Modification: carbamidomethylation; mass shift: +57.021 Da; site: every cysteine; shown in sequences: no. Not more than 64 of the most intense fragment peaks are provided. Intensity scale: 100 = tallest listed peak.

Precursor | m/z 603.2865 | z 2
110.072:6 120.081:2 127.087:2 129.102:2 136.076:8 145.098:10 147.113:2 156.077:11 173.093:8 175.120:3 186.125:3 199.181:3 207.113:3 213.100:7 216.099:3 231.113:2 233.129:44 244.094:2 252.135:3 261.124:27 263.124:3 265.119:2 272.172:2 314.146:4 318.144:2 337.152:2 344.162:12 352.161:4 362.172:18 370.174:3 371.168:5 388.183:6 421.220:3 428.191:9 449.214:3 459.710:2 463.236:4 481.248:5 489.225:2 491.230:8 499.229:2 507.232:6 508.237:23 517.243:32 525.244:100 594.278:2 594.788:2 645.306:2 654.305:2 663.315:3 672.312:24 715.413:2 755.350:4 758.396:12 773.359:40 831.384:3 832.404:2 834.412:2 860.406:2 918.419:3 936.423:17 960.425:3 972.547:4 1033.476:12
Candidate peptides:
#1 ATPYTFPGGTGH 0.99
Modified residues: none | Backbone bonds with an ion: 10 of 11 | Source protein: Polypeptide N-acetylgalactosaminyltransferase 13 (GALNT13, Q8IUC8) | Species: Homo sapiens
Matched peaks: 110.072 [H immonium], 120.081 [F immonium], 136.076 [Y immonium], 145.098 [a2], 156.077 [y1], 173.093 [b2], 213.100 [y2], 216.099 [int GGT], 233.129 [int PY-CO], 252.135 [b3-H2O], 261.124 [int PY], 263.124 [y6^2], 265.119 [int YT], 314.146 [y3], 344.162 [int TPY-H2O], 362.172 [int TPY], 370.174 [int PGGTG], 371.168 [y4], 428.191 [y5], 459.710 [y9-H2O^2], 507.232 [y6-H2O], 508.237 [y10-H2O^2], 517.243 [y10^2], 525.244 [y6], 594.278 [p-H2O^2], 654.305 [y7-H2O], 663.315 [b6-H2O], 672.312 [y7], 755.350 [y8-H2O], 773.359 [y8], 918.419 [y9-H2O], 936.423 [y9], 1033.476 [y10]

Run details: The sample comes from Homo sapiens. The fragmentation method was HCD.